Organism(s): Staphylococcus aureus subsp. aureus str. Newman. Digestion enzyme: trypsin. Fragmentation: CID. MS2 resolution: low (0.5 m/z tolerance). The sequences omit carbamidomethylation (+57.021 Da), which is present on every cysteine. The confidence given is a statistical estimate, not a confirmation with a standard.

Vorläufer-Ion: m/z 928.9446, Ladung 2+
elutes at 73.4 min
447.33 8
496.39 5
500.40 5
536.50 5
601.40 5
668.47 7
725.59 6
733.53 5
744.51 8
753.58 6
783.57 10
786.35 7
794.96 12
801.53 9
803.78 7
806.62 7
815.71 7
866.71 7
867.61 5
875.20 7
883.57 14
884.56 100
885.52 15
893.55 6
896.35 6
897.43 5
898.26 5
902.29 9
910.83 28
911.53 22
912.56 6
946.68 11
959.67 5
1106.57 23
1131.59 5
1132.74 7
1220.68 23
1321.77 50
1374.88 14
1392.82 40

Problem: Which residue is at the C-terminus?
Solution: Lysine, symbol K.

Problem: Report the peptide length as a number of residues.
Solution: 16 residues.

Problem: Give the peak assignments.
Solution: 447.33 [b4-H2O]; 496.39 [y4]; 536.50 [b5]; 668.47 [y6]; 733.53 [b7-H2O]; 744.51 [y13-H2O++]; 753.58 [y13++]; 783.57 [y7]; 794.96 [y14-H2O++]; 883.57 [a8]; 893.55 [b8-H2O]; 911.53 [b8]; 912.56 [b8 isotope]; 946.68 [y8]; 1106.57 [y9]; 1220.68 [y10]; 1321.77 [y11]; 1392.82 [y12]

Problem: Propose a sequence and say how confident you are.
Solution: YSTIATNCYDTAEVIK[+8.0142] [0.99]

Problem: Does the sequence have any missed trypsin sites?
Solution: No site was missed.